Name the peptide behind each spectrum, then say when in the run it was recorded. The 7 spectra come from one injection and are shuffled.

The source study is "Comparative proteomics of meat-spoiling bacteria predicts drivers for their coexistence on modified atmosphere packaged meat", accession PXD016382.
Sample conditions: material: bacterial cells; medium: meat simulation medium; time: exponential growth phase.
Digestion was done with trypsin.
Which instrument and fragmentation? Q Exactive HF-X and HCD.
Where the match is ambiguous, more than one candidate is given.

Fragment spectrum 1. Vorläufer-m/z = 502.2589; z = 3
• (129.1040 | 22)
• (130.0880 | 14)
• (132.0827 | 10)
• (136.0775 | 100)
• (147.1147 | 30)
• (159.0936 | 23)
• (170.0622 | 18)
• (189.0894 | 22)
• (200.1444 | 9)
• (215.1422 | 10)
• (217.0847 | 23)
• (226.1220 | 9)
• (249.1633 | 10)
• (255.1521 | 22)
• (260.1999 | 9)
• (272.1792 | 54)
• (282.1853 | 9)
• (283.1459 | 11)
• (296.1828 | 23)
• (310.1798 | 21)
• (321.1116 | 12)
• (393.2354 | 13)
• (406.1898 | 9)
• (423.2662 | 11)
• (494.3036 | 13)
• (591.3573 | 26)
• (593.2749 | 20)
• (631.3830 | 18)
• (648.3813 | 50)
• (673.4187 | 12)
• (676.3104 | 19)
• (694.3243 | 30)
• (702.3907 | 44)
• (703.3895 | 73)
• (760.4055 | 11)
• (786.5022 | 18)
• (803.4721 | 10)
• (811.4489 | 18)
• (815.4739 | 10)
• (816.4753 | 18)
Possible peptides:
#1 SGRYETYGPALYK (99%)
Peak identities: 129.10 [y1-H2O+]; 130.09 [y1-NH3+]; 136.08 [Imm-Y]; 147.11 [y1+]; 226.12 [internal GPA]; 282.19 [internal PAL]; 296.18 [y5++]; 310.18 [y2+]; 423.27 [y3+]; 494.30 [y4+]; 591.36 [y5+]; 593.27 [b5+]; 648.38 [y6+]; 676.31 [b6-H2O+]; 694.32 [b6+]; 811.45 [y7+]
Recorded at 37.7 min

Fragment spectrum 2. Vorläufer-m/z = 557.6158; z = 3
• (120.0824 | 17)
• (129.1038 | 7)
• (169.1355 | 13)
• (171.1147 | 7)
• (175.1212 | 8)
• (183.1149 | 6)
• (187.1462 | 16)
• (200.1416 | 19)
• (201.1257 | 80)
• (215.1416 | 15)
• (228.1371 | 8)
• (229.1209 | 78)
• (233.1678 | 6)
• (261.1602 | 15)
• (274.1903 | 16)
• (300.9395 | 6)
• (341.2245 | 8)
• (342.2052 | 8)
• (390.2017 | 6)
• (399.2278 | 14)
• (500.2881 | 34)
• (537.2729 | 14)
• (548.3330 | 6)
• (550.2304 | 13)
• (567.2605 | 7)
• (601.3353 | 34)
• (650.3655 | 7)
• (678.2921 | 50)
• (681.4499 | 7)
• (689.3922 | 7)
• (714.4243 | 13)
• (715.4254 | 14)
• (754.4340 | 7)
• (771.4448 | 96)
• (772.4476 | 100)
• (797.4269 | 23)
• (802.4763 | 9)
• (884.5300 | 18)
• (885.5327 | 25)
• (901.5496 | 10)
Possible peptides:
#1 DRYDQPVFLFENK (99%)
Peak identities: 120.08 [Imm-F]; 129.10 [y1-H2O+]; 261.16 [y2+]; 390.20 [y3+]; 537.27 [y4+]; 550.23 [b4+]; 678.29 [b5+]; 797.43 [y6+]
Looks chimeric with: DLIGLTPEVR/2 at m/z 556.83, with 175.12 [y1+]; 229.12 [b2+]; 274.19 [y2+]; 342.21 [b3+]; 399.23 [b4+]; 500.29 [y4+]; 601.34 [y5+]; 714.42 [y6+]; 771.44 [y7+]; 884.53 [y8+]
Recorded at 52.1 min

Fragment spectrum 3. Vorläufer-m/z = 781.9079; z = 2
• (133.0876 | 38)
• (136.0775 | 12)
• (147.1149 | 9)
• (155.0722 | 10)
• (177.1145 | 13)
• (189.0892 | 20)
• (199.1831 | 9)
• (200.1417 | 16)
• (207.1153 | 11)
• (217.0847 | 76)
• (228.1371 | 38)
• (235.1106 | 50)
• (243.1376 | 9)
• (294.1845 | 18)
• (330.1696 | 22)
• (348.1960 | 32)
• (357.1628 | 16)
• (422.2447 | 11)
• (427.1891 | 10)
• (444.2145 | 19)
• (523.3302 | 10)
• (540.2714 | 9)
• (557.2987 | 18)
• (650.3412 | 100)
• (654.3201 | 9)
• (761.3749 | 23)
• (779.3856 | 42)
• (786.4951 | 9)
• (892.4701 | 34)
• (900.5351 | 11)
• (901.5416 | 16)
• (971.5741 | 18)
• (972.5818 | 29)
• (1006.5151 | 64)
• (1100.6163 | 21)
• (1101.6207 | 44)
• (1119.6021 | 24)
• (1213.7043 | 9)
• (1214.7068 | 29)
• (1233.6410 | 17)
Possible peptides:
#1 SELNLNIEPMQFK (99%)
Peak identities: 147.11 [y1+]; 189.09 [a2+]; 200.14 [internal LN-CO]; 217.08 [b2+]; 228.14 [internal LN]; 243.14 [internal EL]; 294.18 [y2+]; 330.17 [b3+]; 357.16 [internal PMQ]; 422.24 [y3+]; 427.19 [b4-NH3+]; 444.21 [b4+]; 540.27 [b5-NH3+]; 557.30 [b5+]; 650.34 [y5+]; 654.32 [b6-NH3+]; 761.37 [y6-H2O+]; 779.39 [y6+]; 892.47 [y7+]; 1006.52 [y8+]; 1119.60 [y9+]; 1233.64 [y10+]
Recorded at 55.5 min

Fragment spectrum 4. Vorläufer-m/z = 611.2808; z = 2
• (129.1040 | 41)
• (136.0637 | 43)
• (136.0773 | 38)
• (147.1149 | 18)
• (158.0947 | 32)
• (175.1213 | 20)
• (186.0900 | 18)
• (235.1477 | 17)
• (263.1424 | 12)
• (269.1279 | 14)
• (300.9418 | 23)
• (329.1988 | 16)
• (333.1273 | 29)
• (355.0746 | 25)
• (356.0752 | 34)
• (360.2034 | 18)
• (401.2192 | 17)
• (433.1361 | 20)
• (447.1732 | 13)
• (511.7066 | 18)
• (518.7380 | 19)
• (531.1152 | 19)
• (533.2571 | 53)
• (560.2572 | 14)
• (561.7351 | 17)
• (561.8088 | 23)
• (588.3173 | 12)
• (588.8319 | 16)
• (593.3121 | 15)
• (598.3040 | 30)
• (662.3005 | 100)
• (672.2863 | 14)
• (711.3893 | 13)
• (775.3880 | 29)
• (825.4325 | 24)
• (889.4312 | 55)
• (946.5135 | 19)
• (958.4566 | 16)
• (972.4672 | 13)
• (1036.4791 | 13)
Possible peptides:
#1 NAM[Oxidation]NIEGM[Oxidation]GPR (99%)
Peak identities: 158.09 [a2+]; 175.12 [y1+]; 186.09 [b2+]; 269.13 [b3-CH4SO+]; 329.20 [y3+]; 333.13 [b3+]; 447.17 [b4+]; 518.74 [y9++]; 533.26 [y5+]; 560.26 [b5+]; 598.30 [y6-CH4SO+]; 662.30 [y6+]; 711.39 [y7-CH4SO+]; 775.39 [y7+]; 825.43 [y8-CH4SO+]; 889.43 [y8+]; 972.47 [y9-CH4SO+]
Recorded at 26.5 min

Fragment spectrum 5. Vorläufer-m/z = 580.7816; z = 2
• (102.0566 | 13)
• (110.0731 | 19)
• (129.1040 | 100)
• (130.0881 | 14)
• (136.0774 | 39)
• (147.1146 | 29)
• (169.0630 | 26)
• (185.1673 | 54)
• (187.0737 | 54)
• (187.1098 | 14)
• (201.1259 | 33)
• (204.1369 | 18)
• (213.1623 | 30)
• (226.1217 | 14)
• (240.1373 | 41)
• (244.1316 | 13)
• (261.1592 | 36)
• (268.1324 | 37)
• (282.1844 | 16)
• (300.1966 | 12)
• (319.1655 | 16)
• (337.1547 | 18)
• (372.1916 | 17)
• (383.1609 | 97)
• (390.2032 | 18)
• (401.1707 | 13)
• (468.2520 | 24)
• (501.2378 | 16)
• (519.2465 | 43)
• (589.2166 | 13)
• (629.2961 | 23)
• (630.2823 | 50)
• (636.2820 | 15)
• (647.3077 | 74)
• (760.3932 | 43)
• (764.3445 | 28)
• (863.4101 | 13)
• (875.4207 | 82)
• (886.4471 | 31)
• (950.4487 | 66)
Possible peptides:
#1 EGVDIQEENK (99%)
Peak identities: 102.06 [a1+]; 129.10 [y1-H2O+]; 130.09 [y1-NH3+]; 147.11 [y1+]; 169.06 [b2-H2O+]; 187.07 [b2+]; 244.13 [y2-NH3+]; 261.16 [y2+]; 268.13 [b3-H2O+]; 372.19 [y3-H2O+]; 383.16 [b4-H2O+]; 390.20 [y3+]; 401.17 [b4+]; 501.24 [y4-H2O+]; 519.25 [y4+]; 629.30 [y5-H2O+]; 630.28 [y5-NH3+]; 647.31 [y5+]; 760.39 [y6+]; 875.42 [y7+]
Recorded at 30.0 min

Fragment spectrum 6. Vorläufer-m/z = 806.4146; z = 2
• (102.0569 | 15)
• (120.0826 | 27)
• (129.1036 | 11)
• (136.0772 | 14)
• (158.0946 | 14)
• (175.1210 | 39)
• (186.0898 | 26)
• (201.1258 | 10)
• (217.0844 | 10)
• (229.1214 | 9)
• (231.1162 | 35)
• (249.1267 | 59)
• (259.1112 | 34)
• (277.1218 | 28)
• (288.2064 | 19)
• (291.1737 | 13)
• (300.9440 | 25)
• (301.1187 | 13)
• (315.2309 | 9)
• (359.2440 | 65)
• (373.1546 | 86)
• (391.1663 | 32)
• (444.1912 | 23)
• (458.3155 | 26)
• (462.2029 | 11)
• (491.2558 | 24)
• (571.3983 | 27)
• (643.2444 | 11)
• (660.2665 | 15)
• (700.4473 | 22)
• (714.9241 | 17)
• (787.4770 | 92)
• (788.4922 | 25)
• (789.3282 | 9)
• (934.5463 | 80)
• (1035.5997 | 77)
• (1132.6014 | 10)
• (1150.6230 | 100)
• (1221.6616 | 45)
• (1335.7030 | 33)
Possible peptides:
#1 EFNADTFSELVAIR (99%)
Peak identities: 102.06 [a1+]; 120.08 [Imm-F]; 158.09 [y1-NH3+]; 175.12 [y1+]; 186.09 [internal NA]; 217.08 [internal DT]; 249.13 [a2+]; 259.11 [b2-H2O+]; 277.12 [b2+]; 288.21 [y2+]; 301.12 [internal NAD]; 359.24 [y3+]; 373.15 [b3-H2O+]; 391.17 [b3+]; 444.19 [b4-H2O+]; 458.32 [y4+]; 462.20 [b4+]; 571.40 [y5+]; 660.27 [b6-H2O+]; 700.45 [y6+]; 787.48 [y7+]; 934.55 [y8+]; 1035.60 [y9+]; 1150.62 [y10+]; 1221.66 [y11+]; 1335.70 [y12+]
Recorded at 60.1 min

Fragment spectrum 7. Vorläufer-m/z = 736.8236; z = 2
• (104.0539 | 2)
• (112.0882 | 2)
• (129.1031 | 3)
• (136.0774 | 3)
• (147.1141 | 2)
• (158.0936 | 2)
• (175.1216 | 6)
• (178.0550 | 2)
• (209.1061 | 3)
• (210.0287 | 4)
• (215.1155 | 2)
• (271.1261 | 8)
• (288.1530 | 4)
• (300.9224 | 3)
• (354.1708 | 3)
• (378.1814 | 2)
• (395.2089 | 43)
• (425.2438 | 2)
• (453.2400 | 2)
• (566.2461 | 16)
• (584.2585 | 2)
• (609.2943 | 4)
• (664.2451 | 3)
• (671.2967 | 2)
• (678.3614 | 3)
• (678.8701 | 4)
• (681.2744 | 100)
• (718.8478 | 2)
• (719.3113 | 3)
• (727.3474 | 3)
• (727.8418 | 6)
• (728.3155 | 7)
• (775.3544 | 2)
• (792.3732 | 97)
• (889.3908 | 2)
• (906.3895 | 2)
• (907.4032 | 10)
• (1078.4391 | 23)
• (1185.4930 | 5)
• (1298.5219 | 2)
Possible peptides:
#1 MRYDDPQGDYGR (99%)
Peak identities: 104.05 [Imm-M]; 112.09 [Imm-R-NH3]; 136.08 [Imm-Y]; 158.09 [y1-NH3+]; 175.12 [y1+]; 215.12 [y2-NH3+]; 271.13 [b2-NH3+]; 288.15 [b2+]; 378.18 [y3-NH3+]; 395.21 [y3+]; 566.25 [b4+]; 664.25 [b5-NH3+]; 671.30 [y11++]; 681.27 [b5+]; 728.32 [parent-NH3++]; 775.35 [y7-NH3+]; 792.37 [y7+]; 889.39 [y8-H2O+]; 906.39 [b7+]; 907.40 [y8+]; 1078.44 [b9+]; 1185.49 [y10+]; 1298.52 [b11+]
Recorded at 31.1 min